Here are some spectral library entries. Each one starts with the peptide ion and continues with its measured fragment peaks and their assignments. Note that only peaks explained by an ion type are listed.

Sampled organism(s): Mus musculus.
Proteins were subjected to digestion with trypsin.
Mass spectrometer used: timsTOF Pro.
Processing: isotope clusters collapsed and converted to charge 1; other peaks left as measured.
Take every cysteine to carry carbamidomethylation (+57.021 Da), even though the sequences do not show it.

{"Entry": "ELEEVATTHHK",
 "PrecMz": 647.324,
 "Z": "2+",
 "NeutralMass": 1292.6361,
 "m_z": [284.169, 354.171, 421.227, 461.738, 477.219, 501.215, 517.253, 522.283, 638.314, 676.345, 694.361, 775.419, 793.433, 904.470, 922.477, 992.483, 1033.498, 1051.521],
 "RelativeIntensity": [16, 56, 21, 23, 29, 42, 19, 34, 41, 6, 100, 3, 69, 76, 95, 17, 10, 33],
 "label": ["y2+", "b3-H2O+", "y3+", "y8++", "internal TTHH", "b4+", "y9-H2O++", "y4+", "precursor-H2O++", "y6-H2O+", "y6+", "y7-H2O+", "y7+", "y8-H2O+", "y8+", "b9-H2O+", "y9-H2O+", "y9+"]}
Reliability: near certain, 99%

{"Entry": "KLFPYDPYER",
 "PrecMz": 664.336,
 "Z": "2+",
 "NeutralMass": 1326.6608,
 "m_z": [214.191, 242.183, 361.253, 371.241, 372.223, 376.147, 389.254, 450.194, 470.211, 523.215, 547.251, 564.276, 679.295, 764.394, 922.388, 939.419, 1086.485, 1199.581, 1327.666],
 "RelativeIntensity": [2, 2, 10, 5, 3, 6, 11, 3, 10, 5, 4, 63, 4, 10, 6, 100, 49, 12, 23],
 "label": ["a2+", "b2+", "a3+", "b3-H2O+", "b3-NH3+", "internal PYD", "b3+", "y3-NH3+", "y7++", "internal FPYD", "y4-NH3+", "y4+", "y5+", "b6+", "y7-NH3+", "y7+", "y8+", "y9+", "precursor+"]}
Reliability: near certain, 99%

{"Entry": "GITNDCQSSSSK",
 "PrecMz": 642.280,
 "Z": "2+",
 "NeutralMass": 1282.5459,
 "m_z": [495.242, 501.227, 606.273, 623.303, 644.236, 783.333, 898.354, 995.368, 1012.413, 1096.429, 1113.448],
 "RelativeIntensity": [19, 24, 15, 39, 15, 45, 96, 17, 53, 14, 100],
 "label": ["y5+", "b5+", "y6-NH3+", "y6+", "b6-NH3+", "y7+", "y8+", "y9-NH3+", "y9+", "y10-NH3+", "y10+"]}
Reliability: near certain, 99%

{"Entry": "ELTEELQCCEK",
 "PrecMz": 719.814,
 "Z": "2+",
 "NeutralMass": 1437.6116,
 "m_z": [213.085, 231.099, 243.135, 326.168, 436.189, 584.254, 596.216, 706.257, 724.276, 819.362, 837.356, 966.400, 1196.501],
 "RelativeIntensity": [6, 7, 9, 20, 29, 28, 67, 11, 73, 7, 100, 32, 30],
 "label": ["internal TE-H2O", "internal TE", "b2+", "b3-H2O+", "y3+", "b5-H2O+", "y4+", "y5-H2O+", "y5+", "y6-H2O+", "y6+", "y7+", "y9+"]}
Reliability: near certain, 99%